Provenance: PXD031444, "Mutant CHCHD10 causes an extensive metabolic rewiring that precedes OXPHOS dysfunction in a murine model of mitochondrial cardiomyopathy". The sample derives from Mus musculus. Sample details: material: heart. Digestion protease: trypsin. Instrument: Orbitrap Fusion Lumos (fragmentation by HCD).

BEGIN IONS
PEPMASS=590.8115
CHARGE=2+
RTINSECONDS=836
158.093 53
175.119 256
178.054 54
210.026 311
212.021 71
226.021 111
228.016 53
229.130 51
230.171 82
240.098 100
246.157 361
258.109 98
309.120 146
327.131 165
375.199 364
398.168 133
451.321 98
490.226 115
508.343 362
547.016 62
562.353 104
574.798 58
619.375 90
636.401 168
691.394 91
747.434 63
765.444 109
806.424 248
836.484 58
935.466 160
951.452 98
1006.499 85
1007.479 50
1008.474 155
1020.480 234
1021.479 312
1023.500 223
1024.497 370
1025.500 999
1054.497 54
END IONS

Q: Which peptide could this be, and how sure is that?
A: (ac)-AGSSAEQGK(tmtpro)
Match confidence: confident, 99%

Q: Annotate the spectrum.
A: 508.343 y2, 636.401 y3, 327.131 b4-H2O, 398.168 b5-H2O, 765.444 y4, 240.098 b3-H2O, 451.321 y1, 258.109 b3, 619.375 y3-NH3, 747.434 y4-H2O, 836.484 y5

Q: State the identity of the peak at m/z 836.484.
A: The ion observed at m/z 836.484 is y5. It represents the last 5 residues (AEQGK), charge 1+.

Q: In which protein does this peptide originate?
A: Isoform 2 of Cysteine--tRNA ligase, cytoplasmic (Cars1, Q9ER72-2), residues 2 to 10.

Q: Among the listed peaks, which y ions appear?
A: y1, y2, y3, y4 and y5.